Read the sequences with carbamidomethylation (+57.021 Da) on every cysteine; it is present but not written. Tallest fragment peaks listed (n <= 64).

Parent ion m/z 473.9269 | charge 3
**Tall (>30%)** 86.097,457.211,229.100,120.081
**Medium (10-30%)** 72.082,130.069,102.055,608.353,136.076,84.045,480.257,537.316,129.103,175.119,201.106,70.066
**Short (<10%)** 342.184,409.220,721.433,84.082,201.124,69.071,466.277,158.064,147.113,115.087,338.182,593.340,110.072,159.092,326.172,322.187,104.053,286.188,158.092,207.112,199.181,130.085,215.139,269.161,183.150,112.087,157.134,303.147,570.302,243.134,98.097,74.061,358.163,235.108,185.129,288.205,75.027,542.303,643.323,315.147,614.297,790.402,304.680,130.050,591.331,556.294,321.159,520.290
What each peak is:
y1 +R 175.12
y2 +Y 338.18
y3 +A 409.22
y4 +K 537.32
y4 2+ 269.16
y5 +A 608.35
y5 2+ 304.68
y6 +I 721.43
y1-NH3 158.09
y2-NH3 321.16
y4-NH3 520.29
y5-NH3 591.33
a1 102.06
internal IA-CO 157.13
internal IA 185.13
internal AY-CO 207.11
internal TI 215.14
internal AY 235.11
internal PNRTT 570.30
Imm-P 70.07
Imm-T 74.06
Imm-E-H2O 84.05
Imm-K-NH3 84.08
Imm-L/I 86.10
Imm-R-NH3 112.09
Imm-Y 136.08
Peptide: EPNRTTIAKAYR (prob. 99%)
Modifications: none | Calculated monoisotopic mass: 1418.7630 Da | Precursor mass error: -2.9 ppm | Explained intensity: 48% | Cleavages seen: 6 of 11 | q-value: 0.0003 | Organism: Felis catus | Order taken from the database: E1-T6

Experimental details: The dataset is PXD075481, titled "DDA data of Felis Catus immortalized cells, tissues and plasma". The sample is from Felis catus. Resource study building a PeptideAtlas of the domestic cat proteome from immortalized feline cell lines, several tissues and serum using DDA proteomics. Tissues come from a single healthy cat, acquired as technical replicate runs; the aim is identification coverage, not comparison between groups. Experimental condition: material: brain tissue; health: healthy. Peptides were generated by digestion with trypsin. Instrument: Q Exactive HF; fragmentation: HCD.